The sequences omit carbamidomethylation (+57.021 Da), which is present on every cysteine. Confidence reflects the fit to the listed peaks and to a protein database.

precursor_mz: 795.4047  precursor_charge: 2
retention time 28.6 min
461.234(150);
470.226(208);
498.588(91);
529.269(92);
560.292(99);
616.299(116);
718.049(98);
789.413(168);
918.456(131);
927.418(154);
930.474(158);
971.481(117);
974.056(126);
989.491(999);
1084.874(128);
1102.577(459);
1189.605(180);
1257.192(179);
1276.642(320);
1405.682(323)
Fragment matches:
461.23: y(4)
470.23: b(5)-H2O
789.41: y(7)
918.46: y(8)
971.48: y(9)-H2O
989.49: y(9)
1102.58: y(10)
1189.61: y(11)
1276.64: y(12)
1405.68: y(13)
Assignment: ALESSIAETQVENAK
Reliability: 99%
Other contenders: -
PTMs: none; Elemental formula: C66H112N18O27; Precursor error: +0.3 ppm; Backbone bonds with an ion: 8 of 14; Order taken from the database: A1-L2, T9-V11, E12-K15

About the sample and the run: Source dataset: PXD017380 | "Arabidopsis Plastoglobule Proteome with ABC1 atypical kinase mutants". Sample source (organism): Arabidopsis thaliana. Recorded for this sample: strain: Col-0; time: 2.5 weeks growth; medium: soil, 16 hour photoperiod. enzyme=trypsin. The experiment used Q Exactive as its mass spectrometer.